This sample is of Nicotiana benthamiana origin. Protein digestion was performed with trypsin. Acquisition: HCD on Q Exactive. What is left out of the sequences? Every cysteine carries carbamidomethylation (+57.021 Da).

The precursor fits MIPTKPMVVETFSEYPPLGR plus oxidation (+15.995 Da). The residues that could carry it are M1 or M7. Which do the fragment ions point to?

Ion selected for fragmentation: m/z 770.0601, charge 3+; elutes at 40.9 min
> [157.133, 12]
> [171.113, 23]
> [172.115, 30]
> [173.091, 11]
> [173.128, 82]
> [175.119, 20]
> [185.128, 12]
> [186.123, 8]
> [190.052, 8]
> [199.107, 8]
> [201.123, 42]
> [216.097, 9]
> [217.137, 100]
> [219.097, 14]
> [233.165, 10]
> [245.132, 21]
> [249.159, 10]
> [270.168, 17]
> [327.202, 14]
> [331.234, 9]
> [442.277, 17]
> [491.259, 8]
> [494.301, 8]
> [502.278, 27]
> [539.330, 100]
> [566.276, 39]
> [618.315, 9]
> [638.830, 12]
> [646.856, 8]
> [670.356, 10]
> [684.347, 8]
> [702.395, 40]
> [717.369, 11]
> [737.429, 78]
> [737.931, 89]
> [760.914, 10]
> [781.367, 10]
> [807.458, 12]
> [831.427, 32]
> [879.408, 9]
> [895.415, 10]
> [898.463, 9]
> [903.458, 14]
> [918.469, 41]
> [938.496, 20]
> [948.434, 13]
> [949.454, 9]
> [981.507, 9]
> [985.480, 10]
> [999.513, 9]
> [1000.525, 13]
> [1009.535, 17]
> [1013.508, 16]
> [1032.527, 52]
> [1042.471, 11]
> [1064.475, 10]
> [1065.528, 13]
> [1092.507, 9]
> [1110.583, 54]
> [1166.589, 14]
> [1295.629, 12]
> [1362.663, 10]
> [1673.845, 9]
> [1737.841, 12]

Site: M7. Peptide: MIPTKPM[+15.9949]VVETFSEYPPLGR. What is seen for b2 at 245.132, y18++ at 1032.527 and y15 at 1737.841 fits M7 and does not fit M1.

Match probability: 0.99
Peak assignments:
mz,ion
175.119,y1
217.137,a2
245.132,b2
270.168,y5++
327.202,internal PTK
442.277,y4
539.330,y5
670.356,internal PTKPM[+15.9949]V
702.395,y6
831.427,y7
918.469,y8
1000.525,y18-CH4SO++
1032.527,y18++
1065.528,y9
1166.589,y10
1295.629,y11
1673.845,y15-CH4SO
1737.841,y15